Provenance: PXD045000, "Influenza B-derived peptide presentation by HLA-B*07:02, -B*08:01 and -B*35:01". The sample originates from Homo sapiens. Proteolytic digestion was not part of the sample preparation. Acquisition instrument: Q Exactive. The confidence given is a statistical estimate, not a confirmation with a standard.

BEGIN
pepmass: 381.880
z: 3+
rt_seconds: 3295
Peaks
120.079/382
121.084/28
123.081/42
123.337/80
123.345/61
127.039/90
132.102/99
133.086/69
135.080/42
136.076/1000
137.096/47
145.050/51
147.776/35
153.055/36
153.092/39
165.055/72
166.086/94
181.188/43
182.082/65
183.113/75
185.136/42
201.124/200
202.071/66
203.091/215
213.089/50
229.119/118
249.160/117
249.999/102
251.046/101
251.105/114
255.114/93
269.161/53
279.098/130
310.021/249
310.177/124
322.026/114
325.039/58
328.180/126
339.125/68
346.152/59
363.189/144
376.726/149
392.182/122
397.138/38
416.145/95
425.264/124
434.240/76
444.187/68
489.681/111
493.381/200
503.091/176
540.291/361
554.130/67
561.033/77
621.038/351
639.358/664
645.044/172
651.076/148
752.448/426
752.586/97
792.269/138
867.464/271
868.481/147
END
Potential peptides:
1. IYDLVDRHL, probability 0.99
Formula: C52H82N14O15
Calculated monoisotopic mass: 1142.6084 Da
Share of listed intensity explained: 39%
Bond coverage: 7 of 8
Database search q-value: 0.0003
Protein: Inhibitor of growth protein 3 (ING3, Q9NXR8)
Precursor neutral mass: 1142.618 Da
Residues whose order the peaks leave open: I1-Y2
Assignments: 136.076 Imm-Y, 639.358 y5, 752.448 y6, 540.291 y4, 867.464 y7, 376.726 y6++, 425.264 y3, 392.182 b3, 249.160 a2, 132.102 y1, 434.240 y7++, 269.161 y2